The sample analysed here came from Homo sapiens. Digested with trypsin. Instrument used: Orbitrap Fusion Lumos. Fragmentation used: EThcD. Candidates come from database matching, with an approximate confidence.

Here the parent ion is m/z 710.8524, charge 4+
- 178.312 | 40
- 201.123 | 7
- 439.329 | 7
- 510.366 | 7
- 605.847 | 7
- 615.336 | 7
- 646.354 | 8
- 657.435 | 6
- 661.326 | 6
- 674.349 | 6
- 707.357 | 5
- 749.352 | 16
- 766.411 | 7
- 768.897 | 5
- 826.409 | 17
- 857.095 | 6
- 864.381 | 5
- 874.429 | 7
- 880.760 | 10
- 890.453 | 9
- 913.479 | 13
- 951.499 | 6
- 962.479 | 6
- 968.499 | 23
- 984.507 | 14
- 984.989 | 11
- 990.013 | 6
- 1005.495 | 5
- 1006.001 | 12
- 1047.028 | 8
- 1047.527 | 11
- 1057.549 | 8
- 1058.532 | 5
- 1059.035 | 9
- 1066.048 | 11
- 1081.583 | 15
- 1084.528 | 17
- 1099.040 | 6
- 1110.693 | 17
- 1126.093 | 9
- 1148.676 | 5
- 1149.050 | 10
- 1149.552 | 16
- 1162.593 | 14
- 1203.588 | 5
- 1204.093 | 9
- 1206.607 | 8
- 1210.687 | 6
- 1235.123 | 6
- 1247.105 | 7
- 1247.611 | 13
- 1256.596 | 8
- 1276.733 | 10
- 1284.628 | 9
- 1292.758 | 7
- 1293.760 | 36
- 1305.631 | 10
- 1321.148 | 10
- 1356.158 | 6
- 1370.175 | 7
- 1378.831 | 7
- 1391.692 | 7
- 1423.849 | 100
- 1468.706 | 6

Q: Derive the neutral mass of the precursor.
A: Evaluating 4 × (m/z − 1.00728) gives 2839.380 Da.

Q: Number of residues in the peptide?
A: Number of residues: 25.

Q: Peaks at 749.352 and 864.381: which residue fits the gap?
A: The residue matching the gap of 115.029 is aspartate (D), residue mass 115.027.

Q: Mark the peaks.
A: 201.123: b2+, 661.326: c12++, 674.349: z6+, 749.352: c7+, 768.897: y13++, 826.409: y14++, 864.381: c8+, 874.429: z8+, 880.760: y23+++, 890.453: y8+, 1047.028: z18++, 1047.527: z18++ M+1, 1084.528: c19++, 1149.050: c20++, 1149.552: c20++ M+1, 1203.588: z21++, 1204.093: z21++ M+1, 1206.607: c11+, 1247.105: z22++, 1247.611: z22++ M+1, 1305.631: c23++, 1356.158: c24++, 1468.706: c13+

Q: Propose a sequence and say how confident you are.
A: SLMSSPEDLTKDFEELKAEEVDVTK [very high, 99%]

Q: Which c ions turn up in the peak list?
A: c7, c8, c11, c12, c13, c19, c20, c23 and c24.

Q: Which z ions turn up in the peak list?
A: z6, z8, z18, z21 and z22.

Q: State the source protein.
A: Microtubule-associated protein 1B (MAP1B, P46821), residues 828 to 852.

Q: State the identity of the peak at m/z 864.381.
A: At m/z 864.381: c8+, corresponding to the first 8 residues (SLMSSPED), charge 1+.